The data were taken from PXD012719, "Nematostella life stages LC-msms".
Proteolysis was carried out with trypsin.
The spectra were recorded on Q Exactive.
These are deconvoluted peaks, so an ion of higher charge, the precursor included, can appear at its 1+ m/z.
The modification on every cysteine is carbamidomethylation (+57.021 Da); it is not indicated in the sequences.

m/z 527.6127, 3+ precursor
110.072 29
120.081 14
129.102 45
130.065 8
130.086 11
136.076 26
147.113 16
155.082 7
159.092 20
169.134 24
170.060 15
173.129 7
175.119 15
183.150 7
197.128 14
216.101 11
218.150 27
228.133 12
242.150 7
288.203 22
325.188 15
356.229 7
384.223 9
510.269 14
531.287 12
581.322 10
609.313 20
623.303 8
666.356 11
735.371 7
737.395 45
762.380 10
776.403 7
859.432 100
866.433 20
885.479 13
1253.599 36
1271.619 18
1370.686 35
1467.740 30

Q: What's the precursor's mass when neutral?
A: The neutral mass is 1579.816 Da, from (m/z − 1.00728) × 3.

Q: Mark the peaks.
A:
imm(H)	110.07
imm(F)	120.08
y1-H2O	129.10
y1-NH3	130.09
y1	147.11
internal-PG	155.08
internal-PV-CO	169.13
a2	183.15
internal-PV	197.13
y2	218.15
internal-VQ	228.13
internal-PVQ	325.19
b11-NH3^2+	609.31
y7	762.38
y8	859.43
y11-H2O	1253.60
y11	1271.62
y12	1370.69
y13	1467.74

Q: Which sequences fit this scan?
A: IPVQFHPGVVCEAK 99%

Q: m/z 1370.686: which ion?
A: The ion y12 accounts for m/z 1370.686: the last 12 residues (VQFHPGVVCEAK), charge 1+.